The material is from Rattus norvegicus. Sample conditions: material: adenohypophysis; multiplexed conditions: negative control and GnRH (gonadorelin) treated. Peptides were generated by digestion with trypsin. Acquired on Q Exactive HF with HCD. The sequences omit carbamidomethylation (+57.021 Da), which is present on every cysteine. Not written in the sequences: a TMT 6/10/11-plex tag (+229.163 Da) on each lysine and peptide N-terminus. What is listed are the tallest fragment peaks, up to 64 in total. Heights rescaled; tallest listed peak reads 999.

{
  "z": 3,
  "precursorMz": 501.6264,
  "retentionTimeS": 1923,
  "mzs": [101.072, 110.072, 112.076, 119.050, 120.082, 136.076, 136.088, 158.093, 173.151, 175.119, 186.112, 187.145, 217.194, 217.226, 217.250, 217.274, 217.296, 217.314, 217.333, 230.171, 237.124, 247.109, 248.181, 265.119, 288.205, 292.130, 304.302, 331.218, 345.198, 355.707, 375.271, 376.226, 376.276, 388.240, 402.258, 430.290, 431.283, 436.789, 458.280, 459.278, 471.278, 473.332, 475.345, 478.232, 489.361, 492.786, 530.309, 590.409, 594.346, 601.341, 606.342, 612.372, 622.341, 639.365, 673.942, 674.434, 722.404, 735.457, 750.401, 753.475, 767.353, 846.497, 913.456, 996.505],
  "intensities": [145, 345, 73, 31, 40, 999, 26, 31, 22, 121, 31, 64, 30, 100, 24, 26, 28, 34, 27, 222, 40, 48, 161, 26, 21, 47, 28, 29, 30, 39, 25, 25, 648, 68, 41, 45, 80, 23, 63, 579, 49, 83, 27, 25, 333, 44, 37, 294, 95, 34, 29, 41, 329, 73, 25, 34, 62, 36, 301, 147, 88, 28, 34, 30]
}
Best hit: TGAYQYTIK
Confidence: firm, 99%
Could also be: nothing close
Modified residues: only the fixed ones | Formula: C64[13C]8H113N13[15N]2O19 | Mass error: +1.8 ppm | Matched intensity: 68% | Cleavages seen: 8 of 8 | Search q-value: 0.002 | Protein: Nuclear pore membrane glycoprotein 210 (Nup210, P11654) | Organism: Rattus norvegicus | Observed mass: 1501.857 Da | Order not fixed by the main ion series: none
Peak assignments:
imm. Y: 136.076
y1: 376.276
b3: 459.278
y2: 489.361
b4: 622.341
b5: 750.401
y3: 590.409
cleaved tag: 230.171
y4: 753.475
imm. Q: 101.072
a4: 594.346
a3: 431.283
b2: 388.240
a5: 722.404
int YT-H2O: 247.109
int YQ: 292.130
int YT-CO: 237.124
y4-H2O: 735.457
b6: 913.456
b7-H2O: 996.505
b1: 331.218
int YT: 265.119